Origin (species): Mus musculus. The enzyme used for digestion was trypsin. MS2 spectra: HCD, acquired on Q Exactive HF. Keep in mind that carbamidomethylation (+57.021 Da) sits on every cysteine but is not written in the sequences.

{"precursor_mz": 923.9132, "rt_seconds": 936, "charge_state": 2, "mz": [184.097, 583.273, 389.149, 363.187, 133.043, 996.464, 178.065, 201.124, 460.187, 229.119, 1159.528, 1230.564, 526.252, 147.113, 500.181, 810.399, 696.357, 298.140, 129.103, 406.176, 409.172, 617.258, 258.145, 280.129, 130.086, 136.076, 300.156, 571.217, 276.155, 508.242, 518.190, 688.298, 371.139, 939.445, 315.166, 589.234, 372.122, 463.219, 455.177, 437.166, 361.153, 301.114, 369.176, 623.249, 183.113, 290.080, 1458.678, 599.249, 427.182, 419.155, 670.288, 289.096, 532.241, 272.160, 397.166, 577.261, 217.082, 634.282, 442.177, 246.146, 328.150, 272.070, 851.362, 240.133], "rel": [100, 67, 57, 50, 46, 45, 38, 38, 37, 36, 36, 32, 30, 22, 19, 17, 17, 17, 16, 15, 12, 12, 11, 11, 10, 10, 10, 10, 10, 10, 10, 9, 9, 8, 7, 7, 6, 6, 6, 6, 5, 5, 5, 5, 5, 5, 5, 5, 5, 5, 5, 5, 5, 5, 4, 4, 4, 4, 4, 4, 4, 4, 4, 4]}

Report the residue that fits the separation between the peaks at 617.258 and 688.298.
The distance between the peaks is 71.040, which fits the residue mass of alanine (A), 71.037.

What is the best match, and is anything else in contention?
VECK[Succinyl]AYGENIGYSEK
Estimated confidence: 99%
Lower-ranked matches: none

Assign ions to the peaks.
129.103 (y1-H2O); 130.086 (y1-NH3); 133.043 (imm(C(cam))); 136.076 (imm(Y)); 147.113 (y1); 201.124 (a2); 217.082 (int SE); 229.119 (b2); 258.145 (y2-H2O); 272.070 (int EC-H2O); 272.160 (int K[Succinyl]A-CO); 276.155 (y2); 290.080 (int EC); 300.156 (int K[Succinyl]A); 301.114 (int GEN); 361.153 (a3); 363.187 (y3); 371.139 (b3-H2O); 389.149 (b3); 437.166 (int GYSE); 460.187 (int CK[Succinyl]A); 463.219 (int K[Succinyl]AY); 500.181 (int ECK[Succinyl]-H2O); 508.242 (y4-H2O); 518.190 (int ECK[Succinyl]); 526.252 (y4); 583.273 (y5); 599.249 (b4-H2O); 617.258 (b4); 623.249 (int CK[Succinyl]AY); 670.288 (b5-H2O); 688.298 (b5); 696.357 (y6); 810.399 (y7); 851.362 (b6); 939.445 (y8); 996.464 (y9); 1159.528 (y10); 1230.564 (y11); 1458.678 (y12)

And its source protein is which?
Sodium/potassium-transporting ATPase subunit beta-1 (Atp1b1, P14094), residues 275 to 289.

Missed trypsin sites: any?
No, none.

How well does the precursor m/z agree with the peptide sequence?
With a calculated m/z of 923.9118, the error comes to +1.5 ppm.

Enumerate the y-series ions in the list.
y1, y2, y3, y4, y5, y6, y7, y8, y9, y10, y11 and y12.